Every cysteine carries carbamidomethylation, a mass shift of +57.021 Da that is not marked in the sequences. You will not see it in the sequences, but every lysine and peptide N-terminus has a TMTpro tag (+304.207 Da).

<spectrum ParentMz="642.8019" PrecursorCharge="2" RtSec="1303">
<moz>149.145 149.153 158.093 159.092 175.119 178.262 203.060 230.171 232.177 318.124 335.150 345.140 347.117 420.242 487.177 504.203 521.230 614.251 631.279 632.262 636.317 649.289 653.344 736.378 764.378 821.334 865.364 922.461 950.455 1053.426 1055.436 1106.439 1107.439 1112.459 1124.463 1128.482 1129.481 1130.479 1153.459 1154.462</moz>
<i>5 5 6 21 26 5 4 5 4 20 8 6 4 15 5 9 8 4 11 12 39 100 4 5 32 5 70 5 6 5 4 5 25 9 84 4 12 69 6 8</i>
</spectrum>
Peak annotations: {"175.12": "y1 +R", "335.15": "y2 +C", "521.23": "y3 +W", "649.29": "y4 +Q", "865.36": "y6 +TD", "420.24": "b1 +D", "636.32": "b3 +TD", "764.38": "b4 +Q", "950.46": "b5 +W", "158.09": "y1-NH3", "318.12": "y2-NH3", "504.20": "y3-NH3", "631.28": "y4-H2O", "632.26": "y4-NH3", "736.38": "a4", "922.46": "a5", "345.14": "internal-TDQ", "347.12": "internal-WC", "159.09": "immonium W"}
Peptide matches:
1. DTDQWCR, 99%
Calculated mass: 1283.5889 Da
Precursor mass error: +0.3 ppm
Intensity explained: 59%
Cleavages seen: 5 of 6
Protein: Titin (Ttn, A2ASS6)
Position in protein: 31173-31179
Species: Mus musculus

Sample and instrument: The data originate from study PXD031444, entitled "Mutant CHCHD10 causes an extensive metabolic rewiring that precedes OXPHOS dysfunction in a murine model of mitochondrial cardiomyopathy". Material from Mus musculus was analysed. Sample details: material: heart. The proteins were cleaved with trypsin. Peptides were fragmented with HCD and the spectra were recorded on Orbitrap Fusion Lumos.